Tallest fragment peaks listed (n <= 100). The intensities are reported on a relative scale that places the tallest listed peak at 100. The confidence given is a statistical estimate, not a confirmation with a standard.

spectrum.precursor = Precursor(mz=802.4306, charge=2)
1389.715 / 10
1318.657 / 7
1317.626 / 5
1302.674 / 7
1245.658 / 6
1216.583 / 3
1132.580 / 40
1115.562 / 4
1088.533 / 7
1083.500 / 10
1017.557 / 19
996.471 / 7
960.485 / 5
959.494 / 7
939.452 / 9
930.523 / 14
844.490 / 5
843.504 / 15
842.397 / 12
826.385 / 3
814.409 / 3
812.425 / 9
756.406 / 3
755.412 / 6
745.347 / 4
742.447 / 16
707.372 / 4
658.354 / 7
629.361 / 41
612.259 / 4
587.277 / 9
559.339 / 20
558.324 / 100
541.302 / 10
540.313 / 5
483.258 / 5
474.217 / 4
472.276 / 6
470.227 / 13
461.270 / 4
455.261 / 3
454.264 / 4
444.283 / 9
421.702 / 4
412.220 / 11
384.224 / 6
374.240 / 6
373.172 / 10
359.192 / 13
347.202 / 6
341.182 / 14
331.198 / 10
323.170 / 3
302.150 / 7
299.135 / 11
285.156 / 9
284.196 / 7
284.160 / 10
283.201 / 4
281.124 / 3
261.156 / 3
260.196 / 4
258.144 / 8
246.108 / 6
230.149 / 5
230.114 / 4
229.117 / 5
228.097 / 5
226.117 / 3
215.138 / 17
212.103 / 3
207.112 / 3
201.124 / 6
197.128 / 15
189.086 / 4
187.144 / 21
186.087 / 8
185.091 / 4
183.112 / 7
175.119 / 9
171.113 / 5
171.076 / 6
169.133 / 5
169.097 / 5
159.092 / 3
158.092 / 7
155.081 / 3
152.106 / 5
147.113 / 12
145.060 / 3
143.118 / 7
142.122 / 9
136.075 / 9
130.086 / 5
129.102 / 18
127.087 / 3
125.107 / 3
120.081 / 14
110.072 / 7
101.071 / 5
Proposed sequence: LTSGIDSSTLAPSNLK (firm, 99%)
Mods: none; Chemical formula: C68H118N18O26; Theoretical neutral mass: 1602.8465 Da; Error: +0.1 ppm; Bonds covered: 13 of 15; Protein: Zinc finger protein 217 (ZNF217, O75362); Species: Homo sapiens; Precursor neutral mass: 1602.847 Da; Stretches of unproven order: L1-T2, S8-T9
Annotation: 129.102 y1-H2O, 130.086 y1-NH3, 143.118 internal GI-CO, 145.060 internal SG, 147.113 y1, 169.097 internal AP, 171.076 internal TS-H2O, 171.113 internal GI, 185.091 internal PS, 187.144 a2, 189.086 internal TS, 197.128 b2-H2O, 201.124 internal ID-CO, 215.138 b2, 228.097 internal TSG-H2O, 229.117 internal ID, 246.108 internal TSG, 258.144 internal SGI, 260.196 y2, 281.124 internal PSN-H2O, 284.160 b3-H2O, 299.135 internal PSN, 331.198 a4, 341.182 b4-H2O, 359.192 b4, 373.172 internal SGID, 374.240 y3, 412.220 internal PSNL, 444.283 a5, 454.264 b5-H2O, 461.270 y4, 472.276 b5, 540.313 y5-H2O, 541.302 y5-NH3, 558.324 y5, 629.361 y6, 742.447 y7, 930.523 y9, 1017.557 y10, 1115.562 y11-NH3, 1132.580 y11, 1245.658 y12, 1302.674 y13, 1389.715 y14

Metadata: Species of origin: Homo sapiens. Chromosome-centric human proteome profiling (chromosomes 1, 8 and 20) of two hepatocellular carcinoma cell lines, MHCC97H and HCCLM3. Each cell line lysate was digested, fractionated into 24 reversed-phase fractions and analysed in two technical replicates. The sample: run type: fraction series; strain: MHCC97H; material: cells; health: hepatocellular carcinoma; method: Q Exactive, data-dependent LC-MS/MS. The fragments were produced by HCD.